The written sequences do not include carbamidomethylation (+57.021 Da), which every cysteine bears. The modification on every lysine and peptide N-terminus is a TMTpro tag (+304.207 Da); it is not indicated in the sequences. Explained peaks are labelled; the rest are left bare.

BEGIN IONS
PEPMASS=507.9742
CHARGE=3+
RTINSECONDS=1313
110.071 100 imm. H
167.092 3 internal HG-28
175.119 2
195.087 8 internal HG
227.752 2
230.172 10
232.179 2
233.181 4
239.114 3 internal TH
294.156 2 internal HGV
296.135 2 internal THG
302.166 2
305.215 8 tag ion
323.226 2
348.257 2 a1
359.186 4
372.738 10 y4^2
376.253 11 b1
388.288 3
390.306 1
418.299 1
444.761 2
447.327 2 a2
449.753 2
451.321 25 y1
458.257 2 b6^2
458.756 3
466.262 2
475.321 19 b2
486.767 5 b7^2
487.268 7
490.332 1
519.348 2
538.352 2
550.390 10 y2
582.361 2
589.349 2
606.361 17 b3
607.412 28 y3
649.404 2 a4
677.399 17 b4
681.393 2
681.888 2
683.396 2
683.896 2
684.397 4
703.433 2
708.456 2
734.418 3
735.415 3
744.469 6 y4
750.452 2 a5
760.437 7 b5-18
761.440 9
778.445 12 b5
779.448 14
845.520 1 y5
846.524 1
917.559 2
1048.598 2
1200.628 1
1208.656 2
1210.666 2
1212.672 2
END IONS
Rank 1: AVMATHGVK
Match confidence: confident, 99%
PTMs: only the fixed ones | Calculated monoisotopic mass: 1520.8994 Da | Error: +0.9 ppm | Backbone bonds with an ion: 8 of 8 | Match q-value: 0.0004 | From protein: DNA-directed RNA polymerase III subunit RPC1 (POLR3A, O14802) | Taxon: Homo sapiens | Precursor neutral mass: 1520.901 Da

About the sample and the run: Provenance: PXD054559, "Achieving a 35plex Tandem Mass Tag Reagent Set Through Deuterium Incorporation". The sample was obtained from Homo sapiens. The sample: material: cells. The digest was prepared with trypsin. Which fragmentation method? HCD.